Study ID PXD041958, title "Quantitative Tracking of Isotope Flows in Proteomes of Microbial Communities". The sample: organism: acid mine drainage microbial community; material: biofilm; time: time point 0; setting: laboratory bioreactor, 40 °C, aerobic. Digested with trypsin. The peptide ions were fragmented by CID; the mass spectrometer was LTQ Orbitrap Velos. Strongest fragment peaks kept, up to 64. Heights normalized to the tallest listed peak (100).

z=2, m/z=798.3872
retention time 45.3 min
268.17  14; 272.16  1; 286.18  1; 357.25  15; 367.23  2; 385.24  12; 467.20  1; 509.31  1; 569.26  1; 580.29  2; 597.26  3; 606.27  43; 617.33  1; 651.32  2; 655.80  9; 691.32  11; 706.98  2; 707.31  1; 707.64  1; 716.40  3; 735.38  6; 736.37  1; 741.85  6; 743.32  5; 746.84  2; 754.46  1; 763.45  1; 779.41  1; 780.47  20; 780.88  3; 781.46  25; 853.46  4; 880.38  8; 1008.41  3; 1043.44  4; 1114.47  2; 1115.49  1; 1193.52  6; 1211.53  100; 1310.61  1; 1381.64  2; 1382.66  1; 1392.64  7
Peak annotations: 268.17: b3-H2O; 272.16: int(TAV); 286.18: b3; 357.25: a4; 367.23: b4-H2O; 385.24: b4; 569.26: y5; 597.26: y11-H2O^2; 606.27: y11^2; 655.80: y12^2; 691.32: y13^2; 716.40: b7; 741.85: y14^2; 743.32: y7; 853.46: b8; 880.38: y8; 1043.44: y9; 1193.52: y11-H2O; 1211.53: y11; 1381.64: y13; 1392.64: b13
First choice: ITAVPAYHSSSYDGK
Est. probability: 0.99
PTMs: none
Molecular formula: C71H106N18O24
Mass error: -1.8 ppm
Share of listed intensity explained: 76%
Backbone bonds with an ion: 9 of 14
Order taken from the database: P5-A6, S11-D13, G14-K15